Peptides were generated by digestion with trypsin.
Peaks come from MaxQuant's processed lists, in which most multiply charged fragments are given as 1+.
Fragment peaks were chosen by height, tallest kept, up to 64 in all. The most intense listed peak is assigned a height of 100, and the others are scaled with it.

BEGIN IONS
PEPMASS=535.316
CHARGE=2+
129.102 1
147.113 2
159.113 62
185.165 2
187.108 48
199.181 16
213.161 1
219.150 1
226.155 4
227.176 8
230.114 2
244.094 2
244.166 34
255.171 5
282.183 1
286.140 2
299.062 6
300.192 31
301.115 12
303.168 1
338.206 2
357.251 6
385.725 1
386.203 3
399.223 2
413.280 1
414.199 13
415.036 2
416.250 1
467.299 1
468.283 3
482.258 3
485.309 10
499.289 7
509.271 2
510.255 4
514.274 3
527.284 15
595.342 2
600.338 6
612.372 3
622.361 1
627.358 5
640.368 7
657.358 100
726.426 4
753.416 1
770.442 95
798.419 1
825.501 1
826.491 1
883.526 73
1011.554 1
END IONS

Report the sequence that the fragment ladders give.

Taking the precursor at m/z 535.316 with its charge of 2+, we get a neutral mass of 1068.617 Da.

The y ions, taken from the C-terminus, build up from water plus a proton (19.018):
y1 147.113: +128.095 = K
y2 244.166: +97.053 = P
y3 357.251: +113.085 = L/I
y4 485.309: +128.058 = Q
y5 600.338: +115.029 = D
y6 657.358: +57.020 = G
y7 770.442: +113.084 = L/I
y8 883.526: +113.084 = L/I
Beyond the last y ion, up to the whole peptide (MH+): 186.10 = a mass that would fit W, or S + V

b series, read from the N-terminus, starting from a proton (1.007):
b2 187.108: +186.101 = a mass that would fit S + V
b3 300.192: +113.084 = L/I
b4 413.280: +113.088 = L/I

Together the steps give <gap 186.101>LLGDQLPK, with each open stretch written as its mass. Any L could be I.

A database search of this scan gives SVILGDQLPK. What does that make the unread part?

186.101 = SV (calculated 186.100)
Calculated mass 1068.618 Da; observed 1068.617 Da.

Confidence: 0.99
Ion assignments: 129.10 [y1-18]; 147.11 [y1]; 159.11 [a2]; 185.17 [int(VI-28)]; 187.11 [b2]; 199.18 [int(IL-28)]; 213.16 [int(VI)]; 226.16 [y2-18]; 227.18 [int(IL)]; 244.09 [int(DQ)]; 244.17 [y2]; 282.18 [b3-18]; 286.14 [int(LGD)]; 300.19 [b3]; 301.12 [int(GDQ)]; 357.25 [y3]; 385.73 [y7(2+)]; 399.22 [int(ILGD)]; 413.28 [b4]; 414.20 [int(LGDQ)]; 467.30 [y4-18]; 468.28 [y4-17]; 485.31 [y4]; 600.34 [y5]; 657.36 [y6]; 753.42 [y7-17]; 770.44 [y7]; 883.53 [y8]